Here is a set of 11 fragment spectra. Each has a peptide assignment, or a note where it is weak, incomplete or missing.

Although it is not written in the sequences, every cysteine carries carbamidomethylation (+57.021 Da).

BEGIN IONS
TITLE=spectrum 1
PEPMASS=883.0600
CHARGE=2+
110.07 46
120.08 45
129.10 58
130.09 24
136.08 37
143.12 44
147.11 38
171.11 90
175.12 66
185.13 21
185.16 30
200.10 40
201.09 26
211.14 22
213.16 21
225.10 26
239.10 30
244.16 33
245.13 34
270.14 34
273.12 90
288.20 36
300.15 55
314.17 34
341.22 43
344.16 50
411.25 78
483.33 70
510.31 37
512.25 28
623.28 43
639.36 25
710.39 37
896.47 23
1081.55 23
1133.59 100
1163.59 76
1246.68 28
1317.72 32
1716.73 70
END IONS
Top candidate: unknown

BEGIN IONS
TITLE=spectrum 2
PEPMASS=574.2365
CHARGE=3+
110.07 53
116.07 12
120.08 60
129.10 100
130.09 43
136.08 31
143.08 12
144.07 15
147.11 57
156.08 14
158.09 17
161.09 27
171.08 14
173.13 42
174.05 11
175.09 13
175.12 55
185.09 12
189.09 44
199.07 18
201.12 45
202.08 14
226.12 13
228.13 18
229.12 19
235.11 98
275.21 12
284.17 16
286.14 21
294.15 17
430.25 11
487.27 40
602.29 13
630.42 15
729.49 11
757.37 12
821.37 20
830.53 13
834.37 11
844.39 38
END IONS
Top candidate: no reliable match

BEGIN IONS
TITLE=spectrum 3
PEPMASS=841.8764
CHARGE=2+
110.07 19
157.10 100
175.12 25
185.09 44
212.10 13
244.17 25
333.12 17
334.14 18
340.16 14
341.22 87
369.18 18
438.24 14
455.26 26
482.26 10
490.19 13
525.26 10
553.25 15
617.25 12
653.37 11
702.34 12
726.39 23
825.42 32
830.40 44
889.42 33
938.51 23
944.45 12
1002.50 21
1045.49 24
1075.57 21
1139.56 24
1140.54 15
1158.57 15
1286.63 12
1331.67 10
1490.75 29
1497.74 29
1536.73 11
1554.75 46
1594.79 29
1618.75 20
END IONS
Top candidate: no reliable match

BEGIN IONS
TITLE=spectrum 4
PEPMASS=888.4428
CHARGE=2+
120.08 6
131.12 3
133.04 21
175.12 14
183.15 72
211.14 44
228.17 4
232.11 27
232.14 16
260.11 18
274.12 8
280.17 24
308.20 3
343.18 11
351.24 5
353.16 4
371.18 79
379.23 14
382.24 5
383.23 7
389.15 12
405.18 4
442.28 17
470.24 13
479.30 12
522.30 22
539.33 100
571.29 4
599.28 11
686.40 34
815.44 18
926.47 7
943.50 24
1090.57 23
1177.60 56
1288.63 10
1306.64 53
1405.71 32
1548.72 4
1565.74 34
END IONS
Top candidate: unidentified

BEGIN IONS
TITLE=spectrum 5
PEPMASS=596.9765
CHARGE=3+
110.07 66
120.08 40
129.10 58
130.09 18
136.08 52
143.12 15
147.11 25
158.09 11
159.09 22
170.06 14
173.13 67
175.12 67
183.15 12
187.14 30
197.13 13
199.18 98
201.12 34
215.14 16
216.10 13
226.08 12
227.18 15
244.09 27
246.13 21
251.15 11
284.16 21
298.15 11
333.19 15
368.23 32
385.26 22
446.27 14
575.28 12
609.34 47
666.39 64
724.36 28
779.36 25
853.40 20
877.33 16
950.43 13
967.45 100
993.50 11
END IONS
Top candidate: no peptide assigned

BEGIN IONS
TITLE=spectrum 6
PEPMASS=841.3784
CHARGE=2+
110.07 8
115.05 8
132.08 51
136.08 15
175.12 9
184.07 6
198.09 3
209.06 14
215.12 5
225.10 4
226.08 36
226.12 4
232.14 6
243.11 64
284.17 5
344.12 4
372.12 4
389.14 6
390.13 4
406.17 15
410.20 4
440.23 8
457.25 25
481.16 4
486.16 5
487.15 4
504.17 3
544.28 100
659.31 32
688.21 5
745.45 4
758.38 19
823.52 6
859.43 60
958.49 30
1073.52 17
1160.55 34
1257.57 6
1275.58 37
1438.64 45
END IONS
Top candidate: no peptide assigned

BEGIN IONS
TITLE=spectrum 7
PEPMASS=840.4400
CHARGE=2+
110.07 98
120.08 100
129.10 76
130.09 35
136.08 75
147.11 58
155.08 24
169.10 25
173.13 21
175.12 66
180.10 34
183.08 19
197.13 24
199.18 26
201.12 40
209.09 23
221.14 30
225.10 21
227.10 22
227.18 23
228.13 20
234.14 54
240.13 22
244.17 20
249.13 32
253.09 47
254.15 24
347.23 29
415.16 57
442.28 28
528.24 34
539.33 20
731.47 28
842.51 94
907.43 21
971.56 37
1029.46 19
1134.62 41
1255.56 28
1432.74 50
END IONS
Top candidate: none found

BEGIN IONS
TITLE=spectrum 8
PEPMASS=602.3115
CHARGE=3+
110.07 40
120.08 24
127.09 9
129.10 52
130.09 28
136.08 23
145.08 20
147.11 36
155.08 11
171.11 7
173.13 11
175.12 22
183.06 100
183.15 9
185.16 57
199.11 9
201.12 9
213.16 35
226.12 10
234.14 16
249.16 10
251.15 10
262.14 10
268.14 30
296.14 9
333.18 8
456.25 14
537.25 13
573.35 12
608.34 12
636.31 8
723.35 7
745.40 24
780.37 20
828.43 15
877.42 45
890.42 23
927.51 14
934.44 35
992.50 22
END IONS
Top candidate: unidentified

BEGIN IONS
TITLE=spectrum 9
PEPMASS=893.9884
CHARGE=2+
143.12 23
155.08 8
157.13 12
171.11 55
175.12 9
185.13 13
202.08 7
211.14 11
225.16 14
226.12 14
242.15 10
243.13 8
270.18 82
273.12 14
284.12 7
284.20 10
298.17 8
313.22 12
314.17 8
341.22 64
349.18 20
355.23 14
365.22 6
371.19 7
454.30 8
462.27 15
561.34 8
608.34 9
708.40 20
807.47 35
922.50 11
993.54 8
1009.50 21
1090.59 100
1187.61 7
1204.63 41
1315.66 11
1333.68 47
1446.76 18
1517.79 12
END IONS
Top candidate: unassigned

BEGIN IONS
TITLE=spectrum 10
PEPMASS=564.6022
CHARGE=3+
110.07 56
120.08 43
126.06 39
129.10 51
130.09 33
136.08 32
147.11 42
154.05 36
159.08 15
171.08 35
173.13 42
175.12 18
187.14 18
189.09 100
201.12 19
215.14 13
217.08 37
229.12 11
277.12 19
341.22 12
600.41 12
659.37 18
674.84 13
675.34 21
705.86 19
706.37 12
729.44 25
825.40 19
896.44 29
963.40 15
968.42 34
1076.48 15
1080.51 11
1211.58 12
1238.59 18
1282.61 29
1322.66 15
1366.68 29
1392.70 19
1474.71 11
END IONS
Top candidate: no reliable match

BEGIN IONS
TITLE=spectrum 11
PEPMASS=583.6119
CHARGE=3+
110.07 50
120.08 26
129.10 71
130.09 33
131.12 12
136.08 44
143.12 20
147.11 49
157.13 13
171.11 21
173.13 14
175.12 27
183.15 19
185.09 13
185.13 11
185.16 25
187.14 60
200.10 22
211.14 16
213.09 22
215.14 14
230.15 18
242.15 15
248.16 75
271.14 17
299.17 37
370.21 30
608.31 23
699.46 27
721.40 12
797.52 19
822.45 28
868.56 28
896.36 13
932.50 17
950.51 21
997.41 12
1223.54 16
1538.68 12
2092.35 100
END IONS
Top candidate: no confident match

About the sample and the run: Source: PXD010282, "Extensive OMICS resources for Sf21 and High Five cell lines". Species in the dataset: Spodoptera frugiperda and Trichoplusia ni. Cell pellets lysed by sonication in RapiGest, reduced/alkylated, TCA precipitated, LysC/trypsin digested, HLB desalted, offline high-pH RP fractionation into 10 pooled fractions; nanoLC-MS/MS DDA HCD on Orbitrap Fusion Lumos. Enzyme used for proteolysis: trypsin. Processing: isotope clusters collapsed and converted to charge 1; other peaks left as measured.